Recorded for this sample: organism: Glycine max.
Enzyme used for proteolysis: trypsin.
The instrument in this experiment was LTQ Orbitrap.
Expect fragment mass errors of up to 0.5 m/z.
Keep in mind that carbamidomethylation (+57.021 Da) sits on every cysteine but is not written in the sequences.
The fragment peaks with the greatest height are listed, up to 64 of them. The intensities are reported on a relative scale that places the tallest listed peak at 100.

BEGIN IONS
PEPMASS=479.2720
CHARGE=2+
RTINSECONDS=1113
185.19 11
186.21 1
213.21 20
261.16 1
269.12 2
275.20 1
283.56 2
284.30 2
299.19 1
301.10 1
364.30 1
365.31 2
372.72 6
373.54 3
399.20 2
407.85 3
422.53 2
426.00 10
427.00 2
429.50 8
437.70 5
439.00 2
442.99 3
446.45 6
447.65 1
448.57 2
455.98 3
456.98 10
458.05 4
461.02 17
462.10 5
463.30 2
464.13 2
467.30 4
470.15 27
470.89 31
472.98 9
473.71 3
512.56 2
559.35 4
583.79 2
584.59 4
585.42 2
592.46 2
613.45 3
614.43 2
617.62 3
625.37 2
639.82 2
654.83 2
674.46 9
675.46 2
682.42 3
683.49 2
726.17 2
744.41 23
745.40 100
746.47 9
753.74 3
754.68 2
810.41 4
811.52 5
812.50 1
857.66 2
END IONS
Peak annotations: 446.45 = y4, 559.35 = y5, 674.46 = y6, 745.40 = y7, 213.21 = b2, 284.30 = b3, 811.52 = b8, 185.19 = a2, 470.15 = precursor-H2O^2, 447.65 = y4+i, 675.46 = y6+i, 746.47 = y7+i, 812.50 = b8+i
Proposed sequence: LVADLNNAK
ID confidence: high, 99%
Other candidates: n/a
Modifications: none
Formula: C41H72N12O14
Calculated monoisotopic mass: 956.5291 Da
Mass error: +0.4 ppm
Order taken from the database: L1-V2, N6-A8